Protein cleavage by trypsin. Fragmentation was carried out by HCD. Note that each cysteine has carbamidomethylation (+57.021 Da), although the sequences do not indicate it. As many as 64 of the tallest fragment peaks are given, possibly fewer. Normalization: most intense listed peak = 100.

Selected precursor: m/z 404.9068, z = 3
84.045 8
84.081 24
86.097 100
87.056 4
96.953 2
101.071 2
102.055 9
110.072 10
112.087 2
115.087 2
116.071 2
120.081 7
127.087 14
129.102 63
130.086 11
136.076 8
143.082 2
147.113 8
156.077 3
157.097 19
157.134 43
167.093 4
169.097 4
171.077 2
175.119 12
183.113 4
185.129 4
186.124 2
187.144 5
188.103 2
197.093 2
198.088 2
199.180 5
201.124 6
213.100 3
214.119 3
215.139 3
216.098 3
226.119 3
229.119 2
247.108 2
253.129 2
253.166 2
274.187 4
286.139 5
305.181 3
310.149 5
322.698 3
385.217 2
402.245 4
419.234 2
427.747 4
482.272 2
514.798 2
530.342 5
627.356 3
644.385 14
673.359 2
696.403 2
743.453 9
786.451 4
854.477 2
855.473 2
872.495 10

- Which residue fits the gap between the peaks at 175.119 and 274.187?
  The match is valine (V): gap 99.068, residue mass 99.068.

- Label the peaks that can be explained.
  84.045: imm(E-H2O); 84.081: imm(K-NH3); 86.097: imm(L/I); 87.056: imm(N); 101.071: imm(Q); 102.055: imm(E); 112.087: imm(R-NH3); 129.102: int. GV-CO; 157.097: int. GV; 157.134: a2; 175.119: y1; 185.129: b2; 186.124: int. VN-CO; 201.124: int. VE-CO; 214.119: int. VN; 229.119: int. VE; 274.187: y2; 286.139: int. GVE; 322.698: y5++; 385.217: y3-NH3; 402.245: y3; 427.747: y7-H2O++; 514.798: y9++; 530.342: y4; 627.356: y5-NH3; 644.385: y5; 743.453: y6; 854.477: y7-H2O; 855.473: y7-NH3; 872.495: y7

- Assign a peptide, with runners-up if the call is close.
  #1 AIGVEVNKQVR (confidence 0.99)

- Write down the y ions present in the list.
  y1, y2, y3, y4, y5, y6, y7 and y9.

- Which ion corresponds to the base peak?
  The signal at m/z 86.097 is annotated imm(L/I): the immonium ion of leucine or isoleucine.

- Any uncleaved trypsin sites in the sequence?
  The chain stayed uncut after K8, which makes 1.

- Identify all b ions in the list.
  b2.